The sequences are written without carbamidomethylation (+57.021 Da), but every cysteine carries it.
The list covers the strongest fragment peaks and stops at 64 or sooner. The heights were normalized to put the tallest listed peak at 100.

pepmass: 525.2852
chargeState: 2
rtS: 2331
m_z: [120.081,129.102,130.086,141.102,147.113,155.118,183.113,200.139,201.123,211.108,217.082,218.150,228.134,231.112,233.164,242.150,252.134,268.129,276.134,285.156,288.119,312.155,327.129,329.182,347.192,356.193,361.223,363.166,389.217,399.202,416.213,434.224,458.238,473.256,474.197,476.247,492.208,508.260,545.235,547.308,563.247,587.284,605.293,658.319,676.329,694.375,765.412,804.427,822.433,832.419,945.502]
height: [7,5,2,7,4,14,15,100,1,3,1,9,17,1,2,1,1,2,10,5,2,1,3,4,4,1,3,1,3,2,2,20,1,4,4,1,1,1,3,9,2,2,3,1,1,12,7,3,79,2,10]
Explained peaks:
147.113: y1
218.150: y2
347.192: y3
434.224: y4
547.308: y5
694.375: y6
765.412: y7
822.433: y8
228.134: b2
285.156: b3
356.193: b4
832.419: b8
129.102: y1-H2O
130.086: y1-NH3
201.123: y2-NH3
329.182: y3-H2O
416.213: y4-H2O
804.427: y8-H2O
211.108: b2-NH3
268.129: b3-NH3
200.139: a2
217.082: SE internal
242.150: IGA internal
276.134: GAF internal
288.119: SEA internal
389.217: IGAF internal
120.081: F immonium
Candidate: NIGAFISEAK (99%)
Theoretical neutral mass: 1048.5553 Da | Precursor mass error: +0.5 ppm | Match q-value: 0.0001 | From protein: Nebulette (NEBL, O76041) | Measured neutral mass: 1048.556 Da

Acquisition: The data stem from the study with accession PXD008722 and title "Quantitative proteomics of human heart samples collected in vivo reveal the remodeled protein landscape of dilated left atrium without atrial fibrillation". Sample: Homo sapiens. Experimental condition: material: right atrium biopsy; clinical group: mitral valve regurgitation; fraction: 4. The protease here was trypsin. These are HCD spectra acquired on Q Exactive.